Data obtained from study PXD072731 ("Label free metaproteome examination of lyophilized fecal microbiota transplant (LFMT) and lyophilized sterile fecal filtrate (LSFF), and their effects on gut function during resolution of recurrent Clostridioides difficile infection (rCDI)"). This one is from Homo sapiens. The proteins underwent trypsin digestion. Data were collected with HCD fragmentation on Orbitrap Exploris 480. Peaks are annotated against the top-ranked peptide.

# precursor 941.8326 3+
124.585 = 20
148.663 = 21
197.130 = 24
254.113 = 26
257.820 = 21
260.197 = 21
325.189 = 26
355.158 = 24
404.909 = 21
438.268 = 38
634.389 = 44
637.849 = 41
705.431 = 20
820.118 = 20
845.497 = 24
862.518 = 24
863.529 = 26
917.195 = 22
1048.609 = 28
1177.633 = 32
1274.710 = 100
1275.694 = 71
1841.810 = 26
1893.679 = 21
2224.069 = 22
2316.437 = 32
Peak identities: 260.20 is y2 | 863.53 is y7 | 1048.61 is y9 | 1274.71 is y11 | 637.85 is y11^2+ | 862.52 is b8 | 1177.63 is b11 | 845.50 is b8-NH3 | 325.19 is int. PLN
ID: EVPVPLNIPSMPSSTPEGQLYDVLIK - about even, 60% / something unlisted - about even, 40%
Observed mass: 2822.476 Da